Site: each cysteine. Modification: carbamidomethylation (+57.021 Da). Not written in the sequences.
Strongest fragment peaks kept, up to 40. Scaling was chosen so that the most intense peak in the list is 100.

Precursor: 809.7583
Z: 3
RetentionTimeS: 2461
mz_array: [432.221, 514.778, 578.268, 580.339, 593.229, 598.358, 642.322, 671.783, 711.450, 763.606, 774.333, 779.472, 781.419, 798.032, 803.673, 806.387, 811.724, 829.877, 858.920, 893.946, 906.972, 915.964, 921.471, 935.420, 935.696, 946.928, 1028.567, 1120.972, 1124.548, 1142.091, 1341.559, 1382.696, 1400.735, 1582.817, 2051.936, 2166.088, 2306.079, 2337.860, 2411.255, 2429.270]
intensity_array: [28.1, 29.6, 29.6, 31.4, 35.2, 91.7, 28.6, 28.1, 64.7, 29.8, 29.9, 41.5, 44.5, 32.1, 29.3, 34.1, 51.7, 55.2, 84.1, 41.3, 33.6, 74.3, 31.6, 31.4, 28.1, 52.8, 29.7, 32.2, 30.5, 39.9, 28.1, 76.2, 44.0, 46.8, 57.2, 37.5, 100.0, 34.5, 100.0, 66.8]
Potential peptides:
#1 DKQLILGNGTM[+15.9949]QTTMGVTYLVK (confidence 0.30)
#2 DKQLILGNGTMQTTM[+15.9949]GVTYLVK (confidence 0.25)
#3 none of these (confidence 0.45)
Interpreted peaks for the leading candidate: b5-H2O at 580.339 | b5 at 598.358 | b6 at 711.450 | y7 at 779.472 | y16(2+) at 858.920 | b17-H2O(2+) at 893.946 | y20-H2O at 2166.088

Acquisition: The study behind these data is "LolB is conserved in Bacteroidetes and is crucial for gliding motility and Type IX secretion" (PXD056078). This sample is of Flavobacterium johnsoniae origin. The peptides result from digestion with trypsin. Instrument used: timsTOF Pro.